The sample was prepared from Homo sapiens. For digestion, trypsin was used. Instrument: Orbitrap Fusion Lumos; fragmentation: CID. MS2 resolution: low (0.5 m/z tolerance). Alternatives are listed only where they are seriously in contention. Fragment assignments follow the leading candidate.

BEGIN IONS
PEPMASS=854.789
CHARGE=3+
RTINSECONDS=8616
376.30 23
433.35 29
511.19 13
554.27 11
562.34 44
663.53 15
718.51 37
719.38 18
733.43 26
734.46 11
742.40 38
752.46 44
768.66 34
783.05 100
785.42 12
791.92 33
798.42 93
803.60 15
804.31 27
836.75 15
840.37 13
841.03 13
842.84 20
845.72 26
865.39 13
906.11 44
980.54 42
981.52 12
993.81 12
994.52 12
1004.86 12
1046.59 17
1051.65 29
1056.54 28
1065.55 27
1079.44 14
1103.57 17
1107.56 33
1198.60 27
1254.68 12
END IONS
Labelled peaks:
376.30 → y1 +K(tmt)
433.35 → y2 +G
562.34 → y3 +E
752.46 → y4 +W(kyn)
865.39 → y5 +L
980.54 → y6 +D
785.42 → y11++
842.84 → y12++ +D
994.52 → b7
1107.56 → b8 +I
554.27 → b8++
1254.68 → b9 +F
742.40 → b11++ +QT
791.92 → b12++ +V
906.11 → b14++ +DL
1065.55 → b16++ +W(kyn)E
733.43 → b11-H2O++
783.05 → b12-H2O++
981.52 → y6 isotope
Putative peptide: (tmt)-YGINTTDIFQTVDLW(kyn)EGK(tmt) (high, 90%)
Elemental formula: C111[13C]8H182N24[15N]2O36; Calculated monoisotopic mass: 2561.3419 Da; Explained intensity: 54%; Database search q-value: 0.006; Protein: Transgelin-2 (TAGLN2, P37802); Residues: 103-120; Organism: Homo sapiens; Observed mass: 2561.345 Da; Stretches of unproven order: Y1-T6, Q10-T11